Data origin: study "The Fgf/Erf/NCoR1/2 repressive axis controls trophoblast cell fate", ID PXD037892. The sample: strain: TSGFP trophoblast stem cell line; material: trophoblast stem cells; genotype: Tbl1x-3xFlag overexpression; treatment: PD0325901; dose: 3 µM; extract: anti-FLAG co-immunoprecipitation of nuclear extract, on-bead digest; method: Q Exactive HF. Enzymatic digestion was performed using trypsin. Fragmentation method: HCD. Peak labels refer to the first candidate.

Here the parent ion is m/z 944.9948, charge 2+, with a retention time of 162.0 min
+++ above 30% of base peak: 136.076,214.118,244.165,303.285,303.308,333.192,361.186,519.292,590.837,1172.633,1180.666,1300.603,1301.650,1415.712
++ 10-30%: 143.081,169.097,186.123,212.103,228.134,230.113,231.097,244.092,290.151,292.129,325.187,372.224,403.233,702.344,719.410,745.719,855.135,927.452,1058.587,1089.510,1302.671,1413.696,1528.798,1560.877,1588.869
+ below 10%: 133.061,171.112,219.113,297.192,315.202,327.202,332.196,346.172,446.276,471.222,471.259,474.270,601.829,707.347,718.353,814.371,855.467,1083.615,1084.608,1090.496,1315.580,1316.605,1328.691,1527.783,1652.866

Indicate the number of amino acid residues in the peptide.
Residue count: 18.

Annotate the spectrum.
y2+ +PK at 244.165, y3+ +A at 315.202, y4+ +G at 372.224, y5+ +F at 519.292, y7+ +SI at 719.410, y10+ +LPE at 1058.587, y11+ +N at 1172.633, y13+ +NE at 1415.712, y14+ +L at 1528.798, b2+ +AA at 143.081, b3+ +A at 214.118, b4+ +F at 361.186, b5+ +L at 474.270, y3-H2O+ at 297.192, b8-NH3+ at 814.371, b9-NH3+ at 927.452, a3+ at 186.123, a4+ at 333.192, a5+ at 446.276, int. AAF at 290.151, int. NLP at 325.187, int. AFL at 332.196, int. AAFL at 403.233, int. LNEN at 471.222

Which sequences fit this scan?
- AAAFLNENLPESIFGAPK (99%)

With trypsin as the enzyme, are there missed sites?
None.

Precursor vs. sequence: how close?
Calculated m/z: 944.9938; error: +1.0 ppm.